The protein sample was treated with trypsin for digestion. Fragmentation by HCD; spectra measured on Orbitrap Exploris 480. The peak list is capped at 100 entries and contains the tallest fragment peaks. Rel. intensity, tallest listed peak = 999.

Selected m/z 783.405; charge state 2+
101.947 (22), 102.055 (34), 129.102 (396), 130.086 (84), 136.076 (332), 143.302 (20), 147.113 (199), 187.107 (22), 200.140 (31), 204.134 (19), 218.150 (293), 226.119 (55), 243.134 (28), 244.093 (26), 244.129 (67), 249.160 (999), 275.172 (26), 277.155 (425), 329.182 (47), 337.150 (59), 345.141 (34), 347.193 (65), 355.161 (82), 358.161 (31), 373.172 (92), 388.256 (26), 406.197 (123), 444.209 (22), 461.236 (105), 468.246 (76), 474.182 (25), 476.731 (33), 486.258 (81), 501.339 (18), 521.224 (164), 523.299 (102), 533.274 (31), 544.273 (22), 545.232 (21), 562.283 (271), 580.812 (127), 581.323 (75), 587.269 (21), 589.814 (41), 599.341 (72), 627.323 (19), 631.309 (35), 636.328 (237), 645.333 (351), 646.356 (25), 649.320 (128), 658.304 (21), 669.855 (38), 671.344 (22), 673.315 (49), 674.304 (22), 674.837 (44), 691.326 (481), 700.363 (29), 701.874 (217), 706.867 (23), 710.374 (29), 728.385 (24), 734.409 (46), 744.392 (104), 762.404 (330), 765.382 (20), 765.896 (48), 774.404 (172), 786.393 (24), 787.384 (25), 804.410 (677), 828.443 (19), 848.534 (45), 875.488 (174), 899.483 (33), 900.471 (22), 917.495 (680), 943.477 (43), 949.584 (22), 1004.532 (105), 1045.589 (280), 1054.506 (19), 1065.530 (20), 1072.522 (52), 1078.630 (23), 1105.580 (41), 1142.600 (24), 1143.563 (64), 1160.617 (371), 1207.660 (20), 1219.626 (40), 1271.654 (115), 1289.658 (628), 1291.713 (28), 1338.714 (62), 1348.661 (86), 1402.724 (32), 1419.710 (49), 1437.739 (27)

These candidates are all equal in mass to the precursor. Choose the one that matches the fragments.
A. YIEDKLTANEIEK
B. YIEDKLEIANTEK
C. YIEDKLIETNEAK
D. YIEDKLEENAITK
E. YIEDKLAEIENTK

The answer is C. The counts of b and y ions that match are 17 for A, 19 for B, 27 for C, 17 for D and 17 for E.

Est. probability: 99%
Interpreted peaks: y1 +K = 147.113, y2 +A = 218.150, y3 +E = 347.193, y4 +N = 461.236, y5 +T = 562.283, y6 +E = 691.326, y7 +I = 804.410, y8 +L = 917.495, y9 +K = 1045.589, y9^2 = 523.299, y10 +D = 1160.617, y10^2 = 580.812, y11 +E = 1289.658, y11^2 = 645.333, y12^2 +I = 701.874, b2 +YI = 277.155, b3 +E = 406.197, b4 +D = 521.224, b5 +K = 649.320, b6 +L = 762.404, b7 +I = 875.488, b8 +E = 1004.532, b9 +T = 1105.580, b10 +N = 1219.626, b11 +E = 1348.661, b11^2 = 674.837, b12 +A = 1419.710, y1-H2O = 129.102, y1-NH3 = 130.086, y2-H2O = 200.140, y3-H2O = 329.182, y4-NH3 = 444.209, y5-H2O = 544.273, y6-H2O = 673.315, y6-NH3 = 674.304, y7-H2O = 786.393, y7-NH3 = 787.384, y8-H2O = 899.483, y8-NH3 = 900.471, y10-H2O = 1142.600, y11-H2O = 1271.654, y11-H2O^2 = 636.328, b5-H2O = 631.309, b6-H2O = 744.392, a2 = 249.160, a6 = 734.409, p-H2O^2 = 774.404, IE internal = 243.134, NE internal = 244.093, DK internal = 244.129, ETN internal = 345.141, EDK-H2O internal = 355.161, IED internal = 358.161, EDK internal = 373.172, ETNE internal = 474.182, IEDK internal = 486.258, Imm-E = 102.055, Imm-Y = 136.076